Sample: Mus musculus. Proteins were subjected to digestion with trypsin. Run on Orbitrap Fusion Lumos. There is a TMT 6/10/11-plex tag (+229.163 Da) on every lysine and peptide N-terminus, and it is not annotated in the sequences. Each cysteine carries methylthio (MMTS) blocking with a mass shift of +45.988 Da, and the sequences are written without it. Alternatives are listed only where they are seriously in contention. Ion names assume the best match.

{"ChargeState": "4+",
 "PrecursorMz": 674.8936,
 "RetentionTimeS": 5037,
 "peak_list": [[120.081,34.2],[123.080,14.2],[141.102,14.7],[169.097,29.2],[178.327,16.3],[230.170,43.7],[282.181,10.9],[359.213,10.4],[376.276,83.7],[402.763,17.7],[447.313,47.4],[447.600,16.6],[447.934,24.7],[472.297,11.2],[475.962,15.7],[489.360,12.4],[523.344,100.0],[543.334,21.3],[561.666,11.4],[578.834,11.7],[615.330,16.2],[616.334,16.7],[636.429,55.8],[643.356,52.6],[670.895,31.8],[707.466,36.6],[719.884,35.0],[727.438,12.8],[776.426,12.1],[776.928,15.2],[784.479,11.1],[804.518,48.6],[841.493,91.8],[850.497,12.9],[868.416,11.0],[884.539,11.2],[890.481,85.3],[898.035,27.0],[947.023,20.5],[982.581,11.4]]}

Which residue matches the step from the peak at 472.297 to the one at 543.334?
The distance between the peaks is 71.037, which fits the residue mass of alanine (A), 71.037.

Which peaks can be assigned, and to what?
120.081: immonium F, 141.102: PA-CO internal, 169.097: PA internal, 230.170: cleaved tag, 282.181: LPA internal, 359.213: b1, 376.276: y1, 402.763: y5(2+), 472.297: b2, 523.344: y2, 543.334: b3, 636.429: y3, 670.895: b8-H3PO4(2+), 707.466: y4, 719.884: b8(2+), 727.438: b9-H3PO4(2+), 776.426: b9(2+), 776.928: b9(2+) isotope, 804.518: y5, 841.493: b11-H3PO4(2+), 890.481: b11(2+), 898.035: b12-H3PO4(2+), 947.023: b12(2+)

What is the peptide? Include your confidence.
ELALT(+79.97)EKDIIDLPALFK [confident]

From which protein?
Protein-arginine deiminase type-2 (Padi2, Q08642), residues 566 to 582.

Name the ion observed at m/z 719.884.
m/z 719.884, ion b8(2+), the first 8 residues (ELALTEKD), charge 2+.

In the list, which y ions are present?
y1, y2, y3, y4 and y5.

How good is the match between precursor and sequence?
Taking 674.8928 as the calculated m/z, the error equals +1.2 ppm.